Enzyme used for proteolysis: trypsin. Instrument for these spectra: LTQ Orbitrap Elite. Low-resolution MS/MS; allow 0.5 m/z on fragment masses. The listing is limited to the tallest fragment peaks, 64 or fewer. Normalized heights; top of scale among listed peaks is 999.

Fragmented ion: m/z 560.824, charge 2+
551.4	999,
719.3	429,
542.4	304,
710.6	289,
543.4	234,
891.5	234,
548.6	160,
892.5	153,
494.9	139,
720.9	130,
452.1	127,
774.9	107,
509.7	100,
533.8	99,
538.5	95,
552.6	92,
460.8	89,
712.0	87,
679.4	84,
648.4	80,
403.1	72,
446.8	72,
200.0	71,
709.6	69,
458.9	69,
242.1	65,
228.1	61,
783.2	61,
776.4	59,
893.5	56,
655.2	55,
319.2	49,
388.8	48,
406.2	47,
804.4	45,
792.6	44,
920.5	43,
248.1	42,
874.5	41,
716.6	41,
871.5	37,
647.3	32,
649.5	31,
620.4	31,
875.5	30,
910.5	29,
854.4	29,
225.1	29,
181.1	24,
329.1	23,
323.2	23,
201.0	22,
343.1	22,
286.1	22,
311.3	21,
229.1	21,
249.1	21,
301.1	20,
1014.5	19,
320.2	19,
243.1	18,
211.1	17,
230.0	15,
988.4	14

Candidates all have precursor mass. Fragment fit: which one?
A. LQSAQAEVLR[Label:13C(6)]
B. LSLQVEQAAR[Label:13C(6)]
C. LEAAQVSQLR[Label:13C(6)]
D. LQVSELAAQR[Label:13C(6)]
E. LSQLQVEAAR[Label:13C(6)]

E (LSQLQVEAAR[Label:13C(6)]). Matched b and y ions: 4 for A, 6 for B, 3 for C, 2 for D and 10 for E.

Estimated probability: 0.99
Peak assignments: 181.1 is y1; 311.3 is b3-H2O; 323.2 is y3; 329.1 is b3; 452.1 is y4 or y8-H2O 2+; 460.8 is y8 2+; 542.4 is a5; 551.4 is y5; 552.6 is y5 M+1; 679.4 is y6; 792.6 is y7; 920.5 is y8